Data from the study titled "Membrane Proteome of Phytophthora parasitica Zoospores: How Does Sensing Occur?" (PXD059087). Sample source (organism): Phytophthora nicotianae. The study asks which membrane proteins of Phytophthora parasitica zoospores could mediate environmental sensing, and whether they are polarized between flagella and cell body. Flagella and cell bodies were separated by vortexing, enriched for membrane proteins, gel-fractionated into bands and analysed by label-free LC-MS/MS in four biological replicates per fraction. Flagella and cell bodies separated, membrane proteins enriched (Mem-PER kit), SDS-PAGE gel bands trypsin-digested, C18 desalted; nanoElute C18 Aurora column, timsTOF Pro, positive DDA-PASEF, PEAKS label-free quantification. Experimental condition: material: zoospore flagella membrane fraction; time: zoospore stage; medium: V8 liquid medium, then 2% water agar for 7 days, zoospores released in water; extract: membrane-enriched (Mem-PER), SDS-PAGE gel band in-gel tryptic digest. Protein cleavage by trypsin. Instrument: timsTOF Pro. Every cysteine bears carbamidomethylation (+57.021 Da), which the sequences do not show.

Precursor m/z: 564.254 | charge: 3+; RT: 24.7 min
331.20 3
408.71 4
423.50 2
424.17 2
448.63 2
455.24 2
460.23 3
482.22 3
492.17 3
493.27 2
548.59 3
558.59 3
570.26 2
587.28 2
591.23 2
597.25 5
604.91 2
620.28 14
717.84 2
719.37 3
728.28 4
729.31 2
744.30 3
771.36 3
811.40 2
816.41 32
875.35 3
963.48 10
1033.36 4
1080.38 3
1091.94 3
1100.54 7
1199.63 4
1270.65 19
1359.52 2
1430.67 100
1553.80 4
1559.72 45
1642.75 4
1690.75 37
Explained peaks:
- y3, 331.20
- y5, 620.28
- y7, 816.41
- y7^2+, 408.71
- y8, 963.48
- y9, 1100.54
- y11, 1270.65
- y12, 1430.67
- y13, 1559.72
- b5, 591.23
- b6, 728.28
- b7, 875.35
- y13-H2O^2+, 771.36
- precursor-NH3^3+, 558.59
- precursor, 1690.75
- internal AVHF, 455.24
Ranked matches:
#1 MECAVHFPVCEVGR (prob. 99%)
Chemical formula: C71H111N21O21S3
Calculated mass: 1689.7426 Da
Share of listed intensity explained: 81%
Observed mass: 1689.740 Da
Stretches of unproven order: A4-V5, P8-V9, C10-E11, V12-R14